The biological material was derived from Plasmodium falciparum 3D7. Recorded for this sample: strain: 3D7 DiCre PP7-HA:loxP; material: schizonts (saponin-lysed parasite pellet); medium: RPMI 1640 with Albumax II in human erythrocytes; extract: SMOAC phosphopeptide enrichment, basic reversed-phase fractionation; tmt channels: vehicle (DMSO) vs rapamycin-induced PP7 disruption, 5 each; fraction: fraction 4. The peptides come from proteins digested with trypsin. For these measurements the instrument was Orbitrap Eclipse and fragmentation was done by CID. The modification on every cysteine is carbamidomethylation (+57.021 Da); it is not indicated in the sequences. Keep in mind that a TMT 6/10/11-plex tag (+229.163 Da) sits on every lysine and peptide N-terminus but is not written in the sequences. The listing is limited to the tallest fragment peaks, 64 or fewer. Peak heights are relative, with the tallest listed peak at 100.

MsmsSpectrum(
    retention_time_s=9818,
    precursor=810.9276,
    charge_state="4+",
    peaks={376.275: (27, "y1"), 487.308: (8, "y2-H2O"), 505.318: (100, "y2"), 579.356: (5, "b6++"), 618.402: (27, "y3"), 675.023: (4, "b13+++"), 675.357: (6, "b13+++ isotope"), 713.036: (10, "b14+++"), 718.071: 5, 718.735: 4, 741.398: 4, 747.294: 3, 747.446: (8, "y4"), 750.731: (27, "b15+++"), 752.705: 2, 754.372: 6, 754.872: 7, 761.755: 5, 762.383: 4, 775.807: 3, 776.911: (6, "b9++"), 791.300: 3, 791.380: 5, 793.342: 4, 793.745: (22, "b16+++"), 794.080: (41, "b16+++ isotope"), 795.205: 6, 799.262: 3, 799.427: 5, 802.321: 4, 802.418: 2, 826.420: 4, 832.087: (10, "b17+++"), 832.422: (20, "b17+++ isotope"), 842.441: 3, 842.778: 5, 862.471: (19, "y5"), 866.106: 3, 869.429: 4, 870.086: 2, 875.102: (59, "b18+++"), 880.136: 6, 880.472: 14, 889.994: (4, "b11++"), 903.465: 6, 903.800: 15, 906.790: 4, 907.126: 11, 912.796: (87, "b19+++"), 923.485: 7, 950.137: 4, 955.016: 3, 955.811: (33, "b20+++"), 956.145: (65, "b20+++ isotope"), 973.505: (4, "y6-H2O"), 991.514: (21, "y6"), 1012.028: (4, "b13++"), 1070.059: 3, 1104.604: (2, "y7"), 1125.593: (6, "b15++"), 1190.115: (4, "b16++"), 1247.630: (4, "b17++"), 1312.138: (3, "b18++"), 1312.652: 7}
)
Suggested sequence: GRLKEDS[Phospho]LDLIEDNIEDEIEK
Conf.: near certain, 99%
Modified residues: phosphorylation on S7; Formula: C128[13C]12H234N30[15N]3O51P; Theoretical neutral mass: 3239.6783 Da; Share of listed intensity explained: 78%; Bond coverage: 11 of 20; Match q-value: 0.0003; Measured neutral mass: 3239.681 Da